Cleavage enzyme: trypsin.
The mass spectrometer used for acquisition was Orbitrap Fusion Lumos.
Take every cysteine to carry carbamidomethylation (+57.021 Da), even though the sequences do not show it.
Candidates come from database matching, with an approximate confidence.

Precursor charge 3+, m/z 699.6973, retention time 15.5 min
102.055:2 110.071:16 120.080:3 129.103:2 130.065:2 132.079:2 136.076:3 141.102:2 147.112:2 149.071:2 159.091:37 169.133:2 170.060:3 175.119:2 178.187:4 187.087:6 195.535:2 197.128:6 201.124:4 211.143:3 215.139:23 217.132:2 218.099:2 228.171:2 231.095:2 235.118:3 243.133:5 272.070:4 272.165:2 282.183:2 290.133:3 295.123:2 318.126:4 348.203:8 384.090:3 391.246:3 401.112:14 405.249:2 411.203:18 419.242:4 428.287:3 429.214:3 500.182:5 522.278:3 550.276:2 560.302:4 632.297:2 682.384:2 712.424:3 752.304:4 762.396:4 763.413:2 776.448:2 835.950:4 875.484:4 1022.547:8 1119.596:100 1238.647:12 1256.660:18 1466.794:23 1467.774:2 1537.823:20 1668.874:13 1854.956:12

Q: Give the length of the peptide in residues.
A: The peptide has 17 residues.

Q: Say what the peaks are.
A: 175.119 = y1 +R; 762.396 = y6; 875.484 = y7 +L; 1022.547 = y8 +F; 1119.596 = y9 +P; 560.302 = y9++; 1256.660 = y10 +H; 1466.794 = y12 +PL; 1537.823 = y13 +A; 1668.874 = y14 +M; 1854.956 = y15 +W; 243.133 = b2 +EL; 429.214 = b3 +W; 1238.647 = y10-H2O; 411.203 = b3-H2O; 102.055 = a1; 215.139 = a2; 211.143 = internal-PL; 235.118 = internal-HP; 282.183 = internal-APL; 290.133 = internal-WM-CO; 318.126 = internal-WM; 348.203 = internal-PLH; 419.242 = internal-APLH; 110.071 = imm(H); 120.080 = imm(F); 159.091 = imm(W)

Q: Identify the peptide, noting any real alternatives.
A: ELWMAPLHPFLLQCVSR (confidence 99%)

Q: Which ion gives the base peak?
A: That peak, m/z 1119.596, is y9: the last 9 residues (PFLLQCVSR), charge 1+.

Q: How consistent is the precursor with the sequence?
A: Error +0.1 ppm vs. calculated m/z 699.6973.

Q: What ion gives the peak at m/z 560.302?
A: m/z 560.302, ion y9++, the last 9 residues (PFLLQCVSR), charge 2+.

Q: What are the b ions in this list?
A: b2 and b3.